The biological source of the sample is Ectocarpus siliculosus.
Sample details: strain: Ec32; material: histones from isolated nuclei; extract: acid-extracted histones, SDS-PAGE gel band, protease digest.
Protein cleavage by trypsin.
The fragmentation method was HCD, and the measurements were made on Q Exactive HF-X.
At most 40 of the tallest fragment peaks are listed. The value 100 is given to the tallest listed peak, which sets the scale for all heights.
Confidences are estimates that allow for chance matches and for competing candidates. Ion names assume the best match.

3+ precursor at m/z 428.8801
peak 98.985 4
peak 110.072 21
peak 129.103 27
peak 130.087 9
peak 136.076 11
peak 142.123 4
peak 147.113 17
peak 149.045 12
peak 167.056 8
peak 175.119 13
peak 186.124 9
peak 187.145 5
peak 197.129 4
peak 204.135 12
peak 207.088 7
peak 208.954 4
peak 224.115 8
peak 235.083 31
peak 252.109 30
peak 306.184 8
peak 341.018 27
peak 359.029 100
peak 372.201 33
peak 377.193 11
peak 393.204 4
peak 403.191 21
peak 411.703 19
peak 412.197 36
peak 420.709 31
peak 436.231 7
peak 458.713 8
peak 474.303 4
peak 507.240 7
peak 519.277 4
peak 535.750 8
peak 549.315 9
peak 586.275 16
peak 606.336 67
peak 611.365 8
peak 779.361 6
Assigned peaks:
ion	m/z
y1+	147.113
y6+	779.361
y7++	458.713
y8++	507.240
y9++	535.750
y10++	586.275
y1-H2O+	129.103
y1-NH3+	130.087
b2-H2O+	197.129
a2+	187.145
imm(H)	110.072
Proposed sequence: LTGPHEVTC[+57.0215]E[+14.0157]K
How sure: very low, 35%
Other candidates: LTGPHE[+14.0157]VTC[+57.0215]EK - very low, 35%; anything else - very low, 30%
Localization is not certain.
Observed mass: 1283.618 Da